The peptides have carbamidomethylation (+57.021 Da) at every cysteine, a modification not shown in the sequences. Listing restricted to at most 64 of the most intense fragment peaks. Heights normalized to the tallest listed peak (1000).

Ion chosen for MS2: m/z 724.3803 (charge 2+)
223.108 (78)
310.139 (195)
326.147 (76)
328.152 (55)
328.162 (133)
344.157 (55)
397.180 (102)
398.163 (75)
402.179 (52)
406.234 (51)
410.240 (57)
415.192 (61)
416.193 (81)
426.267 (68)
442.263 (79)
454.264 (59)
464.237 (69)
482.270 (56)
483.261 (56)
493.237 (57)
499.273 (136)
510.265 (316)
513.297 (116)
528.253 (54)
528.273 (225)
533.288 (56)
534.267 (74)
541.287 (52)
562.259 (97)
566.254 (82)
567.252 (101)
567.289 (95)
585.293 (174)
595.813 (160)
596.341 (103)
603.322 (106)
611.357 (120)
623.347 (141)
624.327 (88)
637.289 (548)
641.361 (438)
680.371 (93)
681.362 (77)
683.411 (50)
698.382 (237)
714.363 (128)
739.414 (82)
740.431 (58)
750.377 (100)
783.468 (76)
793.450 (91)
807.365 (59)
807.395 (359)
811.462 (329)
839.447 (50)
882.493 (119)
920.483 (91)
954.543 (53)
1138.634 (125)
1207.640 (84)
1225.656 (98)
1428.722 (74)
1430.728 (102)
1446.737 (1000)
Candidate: AAQGSLIGIAAGQSFG
Estimated probability: 99%
Could also be: none close
Elemental formula: C63H102N18O21 | Theoretical neutral mass: 1446.7467 Da | Precursor mass error: -0.4 ppm | Share of listed intensity explained: 53% | From protein: Outer membrane autotransporter barrel domain protein (Amuc_0687, B2UPY9) | Position in protein: 809-824 | Protein's organism: Akkermansia muciniphila | Peptide ends: one end was not made by the enzyme | Order not fixed by the main ion series: A1-G4, A11-Q13, F15-G16
Peaks accounted for: y2 223.11, y3 310.14, y6 566.25, y7 637.29, y8 750.38, y9 807.40, y10 920.48, b4 328.16, b5 415.19, b6 528.27, b7 641.36, b8 698.38, b9 811.46, b10 882.49, b13 1138.63, b14 1225.66, b5-H2O 397.18, b5-NH3 398.16, b6-H2O 510.27, b7-H2O 623.35, b7-NH3 624.33, b8-H2O 680.37, b8-NH3 681.36, b9-H2O 793.45, b14-H2O 1207.64, a9 783.47, int. AQGS 344.16

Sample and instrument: The origin of the sample is Akkermansia muciniphila ATCC BAA-835. Sample details: strain: ATCC BAA-835; treatment: monoculture; medium: BHI base medium; material: cell pellet; time: 24 h. The peptides come from proteins digested with trypsin. Run on timsTOF Pro.